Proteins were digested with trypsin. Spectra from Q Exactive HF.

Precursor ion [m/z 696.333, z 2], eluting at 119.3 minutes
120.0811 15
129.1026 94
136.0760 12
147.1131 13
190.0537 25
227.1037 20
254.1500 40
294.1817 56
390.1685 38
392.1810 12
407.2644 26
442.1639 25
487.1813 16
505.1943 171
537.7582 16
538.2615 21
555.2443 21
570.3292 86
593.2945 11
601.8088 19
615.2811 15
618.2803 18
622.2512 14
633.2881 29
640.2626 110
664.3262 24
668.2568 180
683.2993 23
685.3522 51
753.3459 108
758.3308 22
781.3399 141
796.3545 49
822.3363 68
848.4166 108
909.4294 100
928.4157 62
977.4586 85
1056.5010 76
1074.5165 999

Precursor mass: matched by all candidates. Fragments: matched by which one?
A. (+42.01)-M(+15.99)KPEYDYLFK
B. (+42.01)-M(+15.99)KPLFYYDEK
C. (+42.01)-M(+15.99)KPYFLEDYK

A; (+42.01)-M(+15.99)KPEYDYLFK. Number of matched b and y ions: 12 for A, 6 for B and 6 for C.

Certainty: 0.99
Ion assignments: 1074.52 [y8]; 668.26 [int(PEYDY)]; 505.19 [int(PEYD)]; 781.34 [int(PEYDYL)]; 848.42 [y6]; 129.10 [y1-H2O]; 570.33 [y4]; 977.46 [y7]; 1056.50 [y8-H2O]; 822.34 [b6]; 294.18 [y2]; 685.35 [y5]; 254.15 [b2-CH4SO]; 390.17 [int(PEY)]; 407.26 [y3]; 190.05 [b1]; 442.16 [int(YDY)]; 758.33 [b6-CH4SO]; 538.26 [y8 2+ isotope]; 555.24 [int(YDYL)]; 227.10 [int(PE)]; 601.81 [y9 2+]; 537.76 [y8 2+]; 120.08 [immonium F]; 147.11 [y1]; 136.08 [immonium Y]; 392.18 [int(DYL)]; 593.29 [y9-NH3 2+]